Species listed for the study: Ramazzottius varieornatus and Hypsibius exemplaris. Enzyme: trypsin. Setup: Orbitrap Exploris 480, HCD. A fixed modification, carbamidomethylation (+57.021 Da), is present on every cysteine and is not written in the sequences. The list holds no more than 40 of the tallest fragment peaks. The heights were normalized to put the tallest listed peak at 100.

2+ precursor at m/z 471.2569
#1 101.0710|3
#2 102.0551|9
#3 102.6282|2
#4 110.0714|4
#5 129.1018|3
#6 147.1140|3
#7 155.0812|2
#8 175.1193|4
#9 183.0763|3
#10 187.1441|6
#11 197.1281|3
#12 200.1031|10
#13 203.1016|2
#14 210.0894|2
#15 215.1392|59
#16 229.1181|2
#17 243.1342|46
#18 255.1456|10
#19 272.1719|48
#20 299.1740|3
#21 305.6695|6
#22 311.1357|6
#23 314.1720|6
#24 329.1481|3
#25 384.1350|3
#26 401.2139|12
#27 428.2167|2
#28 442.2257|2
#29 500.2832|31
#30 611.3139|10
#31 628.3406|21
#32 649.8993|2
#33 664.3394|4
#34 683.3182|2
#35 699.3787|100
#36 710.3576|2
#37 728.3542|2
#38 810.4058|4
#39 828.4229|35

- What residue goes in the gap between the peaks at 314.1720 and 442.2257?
  With a residue mass of 128.0586, glutamine (Q) matches the gap of 128.0537.

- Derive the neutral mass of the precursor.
  Using (m/z − 1.00728) × 2, the mass is 940.499 Da.

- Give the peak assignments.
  {"y6": 699.3787, "a2": 215.1392, "y2": 272.1719, "b2": 243.1342, "y7": 828.4229, "y4": 500.2832, "y5": 628.3406, "y3": 401.2139, "y2-NH3": 255.1456, "int(AQ)": 200.1031, "y5-NH3": 611.3139, "imm. E": 102.0551, "b3": 314.1720, "int(EAQ-H2O)": 311.1357, "y5-H2O++": 305.6695, "y1": 175.1193, "y7-H2O": 810.4058, "int(EAQ)": 329.1481, "int(AQV)": 299.1740, "imm. Q": 101.0710, "b4": 442.2257, "int(VE)": 229.1181, "int(EAQV)": 428.2167}

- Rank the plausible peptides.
  LEAQVEPR (firm)

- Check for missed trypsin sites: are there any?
  Count: 0.

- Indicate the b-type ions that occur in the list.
  b2, b3 and b4.

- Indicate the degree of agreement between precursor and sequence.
  m/z (calc) = 471.2562; error = +1.5 ppm.